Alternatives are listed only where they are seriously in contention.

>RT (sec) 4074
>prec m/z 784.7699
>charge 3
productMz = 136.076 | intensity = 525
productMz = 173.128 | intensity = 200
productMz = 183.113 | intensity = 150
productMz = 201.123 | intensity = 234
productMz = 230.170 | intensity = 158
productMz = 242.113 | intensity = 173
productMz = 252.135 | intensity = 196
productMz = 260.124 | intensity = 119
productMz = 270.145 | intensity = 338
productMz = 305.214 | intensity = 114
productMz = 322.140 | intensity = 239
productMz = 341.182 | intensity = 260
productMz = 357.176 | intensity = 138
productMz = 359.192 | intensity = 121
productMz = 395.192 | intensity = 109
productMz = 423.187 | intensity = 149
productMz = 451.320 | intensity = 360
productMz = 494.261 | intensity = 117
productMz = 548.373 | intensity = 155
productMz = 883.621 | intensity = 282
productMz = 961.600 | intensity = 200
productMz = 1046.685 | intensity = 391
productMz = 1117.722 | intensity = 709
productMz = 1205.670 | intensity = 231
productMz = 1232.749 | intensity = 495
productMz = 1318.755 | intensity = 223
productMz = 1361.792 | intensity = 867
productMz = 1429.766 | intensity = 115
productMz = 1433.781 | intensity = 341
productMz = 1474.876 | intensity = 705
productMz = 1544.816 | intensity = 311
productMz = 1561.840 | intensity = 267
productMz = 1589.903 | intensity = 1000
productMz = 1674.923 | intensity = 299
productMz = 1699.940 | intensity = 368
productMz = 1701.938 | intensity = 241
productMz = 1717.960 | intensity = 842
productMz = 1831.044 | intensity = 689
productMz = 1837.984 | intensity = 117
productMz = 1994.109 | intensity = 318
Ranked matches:
1) VTSAYLQDIEDAYK(+304.21)K(+304.21), 0.99
Mods: a TMTpro tag on K14 and a TMTpro tag on K15
Theoretical neutral mass: 2351.2870 Da
Mass error: +0.4 ppm
Backbone bonds with an ion: 12 of 14
Matched peaks: imm. Y 136.08, a2 173.13, b2-H2O 183.11, b2 201.12, internal-TSA-H2O 242.11, internal-TSA 260.12, b3-H2O 270.15, tag ion 305.21, internal-SAY 322.14, b4-H2O 341.18, internal-LQD 357.18, b4 359.19, internal-TSAY 423.19, y1 451.32, y2 883.62, y3 1046.69, y4 1117.72, y5 1232.75, y6 1361.79, y7 1474.88, y8 1589.90, y9-H2O 1699.94, y9 1717.96, y10 1831.04, y11 1994.11

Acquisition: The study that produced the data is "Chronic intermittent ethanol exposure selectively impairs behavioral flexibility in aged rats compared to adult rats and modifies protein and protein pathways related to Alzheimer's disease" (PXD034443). The sample derives from Rattus norvegicus. The sample: material: hippocampus; time: young adult (8 weeks old at start); tmt mix: ethanol gavage and water gavage rats; fraction: 21. The peptides come from proteins digested with trypsin. Data were collected on Q Exactive HF.